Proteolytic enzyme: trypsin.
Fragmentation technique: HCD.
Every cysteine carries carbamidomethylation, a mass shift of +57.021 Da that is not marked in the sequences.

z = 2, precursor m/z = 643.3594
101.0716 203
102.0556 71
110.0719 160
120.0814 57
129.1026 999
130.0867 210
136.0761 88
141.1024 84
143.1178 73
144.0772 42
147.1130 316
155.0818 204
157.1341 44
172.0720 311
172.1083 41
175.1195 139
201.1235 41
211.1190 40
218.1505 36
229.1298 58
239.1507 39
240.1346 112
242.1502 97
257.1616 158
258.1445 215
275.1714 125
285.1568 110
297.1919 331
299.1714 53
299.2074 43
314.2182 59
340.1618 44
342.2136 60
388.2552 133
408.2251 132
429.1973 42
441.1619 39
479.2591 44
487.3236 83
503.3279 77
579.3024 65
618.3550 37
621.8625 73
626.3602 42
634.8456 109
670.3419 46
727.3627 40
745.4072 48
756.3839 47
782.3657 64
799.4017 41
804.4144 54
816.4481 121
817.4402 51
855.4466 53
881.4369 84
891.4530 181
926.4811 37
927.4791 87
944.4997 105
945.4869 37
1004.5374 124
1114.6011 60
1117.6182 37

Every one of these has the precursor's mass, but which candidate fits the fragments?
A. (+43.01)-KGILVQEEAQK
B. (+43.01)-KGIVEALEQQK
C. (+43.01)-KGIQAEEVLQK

C - (+43.01)-KGIQAEEVLQK. The b and y ion matches total 7 for A, 7 for B and 12 for C.

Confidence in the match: 99%
What each peak is:
129.1026  y1-H2O+
147.1130  y1+
258.1445  y2-NH3+
130.0867  y1-NH3+
101.0716  Imm-Q
257.1616  y2-H2O+
388.2552  y3+
275.1714  y2+
816.4481  y7+
634.8456  prec-NH3++
944.4997  y8+
927.4791  y8-NH3+
881.4369  b8-NH3+
487.3236  y4+
102.0556  Imm-E
782.3657  b7-NH3+
342.2136  b3+
1114.6011  y10+
314.2182  a3+
229.1298  b2+
299.1714  int GIQ
745.4072  y6+
429.1973  int AEEV
172.1083  b1+
799.4017  b7+
211.1190  b2-H2O+